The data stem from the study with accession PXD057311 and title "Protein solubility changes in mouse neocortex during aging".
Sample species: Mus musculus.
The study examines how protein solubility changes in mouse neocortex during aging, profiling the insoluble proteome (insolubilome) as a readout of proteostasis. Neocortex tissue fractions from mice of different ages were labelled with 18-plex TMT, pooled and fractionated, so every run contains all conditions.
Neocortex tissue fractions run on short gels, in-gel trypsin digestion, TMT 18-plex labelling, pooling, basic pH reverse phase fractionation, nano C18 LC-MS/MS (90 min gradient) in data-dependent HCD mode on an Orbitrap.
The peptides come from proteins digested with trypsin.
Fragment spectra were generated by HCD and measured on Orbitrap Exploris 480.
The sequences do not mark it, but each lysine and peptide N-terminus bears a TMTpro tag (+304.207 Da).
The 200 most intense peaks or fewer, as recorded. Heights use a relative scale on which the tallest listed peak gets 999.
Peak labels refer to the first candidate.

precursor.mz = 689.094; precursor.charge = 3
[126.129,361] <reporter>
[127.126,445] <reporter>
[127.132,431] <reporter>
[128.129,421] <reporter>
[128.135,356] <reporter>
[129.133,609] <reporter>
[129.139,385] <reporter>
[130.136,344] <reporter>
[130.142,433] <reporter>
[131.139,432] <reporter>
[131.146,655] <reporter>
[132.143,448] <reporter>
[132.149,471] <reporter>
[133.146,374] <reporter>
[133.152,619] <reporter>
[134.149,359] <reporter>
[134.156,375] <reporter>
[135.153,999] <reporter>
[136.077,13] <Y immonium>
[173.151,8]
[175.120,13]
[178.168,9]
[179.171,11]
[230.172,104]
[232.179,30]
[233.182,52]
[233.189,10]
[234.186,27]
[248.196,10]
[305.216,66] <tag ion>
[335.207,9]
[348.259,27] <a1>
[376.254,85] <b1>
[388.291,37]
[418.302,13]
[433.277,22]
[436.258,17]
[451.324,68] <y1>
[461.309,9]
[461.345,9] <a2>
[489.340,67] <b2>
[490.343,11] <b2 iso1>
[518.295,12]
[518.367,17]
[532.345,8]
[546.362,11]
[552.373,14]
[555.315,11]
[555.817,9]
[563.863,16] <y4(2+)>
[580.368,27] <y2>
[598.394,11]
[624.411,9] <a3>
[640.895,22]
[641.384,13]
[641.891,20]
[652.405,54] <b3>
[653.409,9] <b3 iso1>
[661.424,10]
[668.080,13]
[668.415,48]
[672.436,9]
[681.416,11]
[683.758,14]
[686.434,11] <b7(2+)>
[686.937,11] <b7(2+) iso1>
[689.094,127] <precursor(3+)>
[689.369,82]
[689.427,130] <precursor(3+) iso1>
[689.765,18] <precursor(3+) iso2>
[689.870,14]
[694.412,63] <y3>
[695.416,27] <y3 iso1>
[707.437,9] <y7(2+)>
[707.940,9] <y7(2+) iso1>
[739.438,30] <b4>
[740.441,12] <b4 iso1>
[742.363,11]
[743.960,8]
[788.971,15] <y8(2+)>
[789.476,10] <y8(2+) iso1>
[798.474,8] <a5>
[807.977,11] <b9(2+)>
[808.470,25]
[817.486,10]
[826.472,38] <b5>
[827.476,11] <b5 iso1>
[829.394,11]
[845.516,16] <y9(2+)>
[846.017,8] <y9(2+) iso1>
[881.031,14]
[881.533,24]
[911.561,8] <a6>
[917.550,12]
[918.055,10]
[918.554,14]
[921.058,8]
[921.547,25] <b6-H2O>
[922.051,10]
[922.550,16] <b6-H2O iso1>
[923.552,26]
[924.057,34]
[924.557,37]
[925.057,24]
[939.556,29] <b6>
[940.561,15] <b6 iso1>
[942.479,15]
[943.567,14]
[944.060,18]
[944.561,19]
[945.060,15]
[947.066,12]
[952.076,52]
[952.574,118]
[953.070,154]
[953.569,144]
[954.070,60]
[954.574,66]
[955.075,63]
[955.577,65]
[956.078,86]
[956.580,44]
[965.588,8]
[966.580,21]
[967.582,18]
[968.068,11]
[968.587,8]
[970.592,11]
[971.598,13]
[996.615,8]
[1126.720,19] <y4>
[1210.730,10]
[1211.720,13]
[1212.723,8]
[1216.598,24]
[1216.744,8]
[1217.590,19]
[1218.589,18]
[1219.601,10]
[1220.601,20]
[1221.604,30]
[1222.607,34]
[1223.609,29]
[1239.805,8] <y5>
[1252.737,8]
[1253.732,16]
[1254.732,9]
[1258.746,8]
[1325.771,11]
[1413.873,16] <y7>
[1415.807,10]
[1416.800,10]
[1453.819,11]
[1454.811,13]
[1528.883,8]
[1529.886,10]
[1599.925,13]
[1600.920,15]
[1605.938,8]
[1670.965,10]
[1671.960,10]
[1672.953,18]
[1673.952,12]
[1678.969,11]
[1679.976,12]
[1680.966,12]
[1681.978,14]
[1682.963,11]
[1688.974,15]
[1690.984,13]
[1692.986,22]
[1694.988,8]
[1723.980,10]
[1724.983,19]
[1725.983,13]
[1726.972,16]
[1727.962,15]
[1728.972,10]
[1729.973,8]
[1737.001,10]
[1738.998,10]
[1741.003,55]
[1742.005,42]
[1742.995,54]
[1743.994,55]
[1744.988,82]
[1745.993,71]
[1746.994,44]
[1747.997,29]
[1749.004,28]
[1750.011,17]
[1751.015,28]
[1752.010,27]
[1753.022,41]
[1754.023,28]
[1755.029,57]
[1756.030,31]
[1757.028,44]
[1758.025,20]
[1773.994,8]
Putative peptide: ALYSSIKNEK (99%)
Molecular formula: C75[13C]21H160N16[15N]6O26; Calculated monoisotopic mass: 2064.2401 Da; Intensity explained: 74%; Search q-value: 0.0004; Source protein: PH and SEC7 domain-containing protein 1 (Psd, Q5DTT2); Taxon: Mus musculus; Observed mass: 2064.260 Da; Residues whose order the peaks leave open: none